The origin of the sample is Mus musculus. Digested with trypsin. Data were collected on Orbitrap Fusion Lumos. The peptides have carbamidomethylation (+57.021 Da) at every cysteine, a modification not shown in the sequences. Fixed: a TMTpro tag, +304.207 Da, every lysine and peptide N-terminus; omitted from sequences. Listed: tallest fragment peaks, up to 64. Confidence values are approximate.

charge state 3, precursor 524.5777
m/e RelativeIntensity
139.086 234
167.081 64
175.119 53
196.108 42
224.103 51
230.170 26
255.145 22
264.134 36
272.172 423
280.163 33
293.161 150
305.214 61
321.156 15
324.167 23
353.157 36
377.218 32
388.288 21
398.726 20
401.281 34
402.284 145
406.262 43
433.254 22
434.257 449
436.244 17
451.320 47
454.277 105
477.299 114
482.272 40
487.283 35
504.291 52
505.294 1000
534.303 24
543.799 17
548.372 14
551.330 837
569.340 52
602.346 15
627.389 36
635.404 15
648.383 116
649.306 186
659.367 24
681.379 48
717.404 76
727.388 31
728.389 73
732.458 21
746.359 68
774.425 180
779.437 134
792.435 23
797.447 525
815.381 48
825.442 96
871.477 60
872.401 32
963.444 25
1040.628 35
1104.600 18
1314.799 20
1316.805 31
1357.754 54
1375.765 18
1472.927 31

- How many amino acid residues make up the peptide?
  A total of 11 residues.

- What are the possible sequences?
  {"EAPGS(ph)PPLS(ph)PR": "99%"}

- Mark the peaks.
  175.119 is y1; 255.145 is y2-17; 272.172 is y2; 305.214 is cleaved tag; 406.262 is a1; 434.257 is b1; 454.277 is y4-98; 477.299 is a2; 487.283 is b2-18; 505.294 is b2; 551.330 is y5-98; 602.346 is b3; 648.383 is y6-98; 649.306 is y5; 659.367 is b4; 728.389 is b5-98; 746.359 is y6; 815.381 is y7-98; 825.442 is b6-98; 872.401 is y8-98

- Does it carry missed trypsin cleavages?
  No missed cleavages.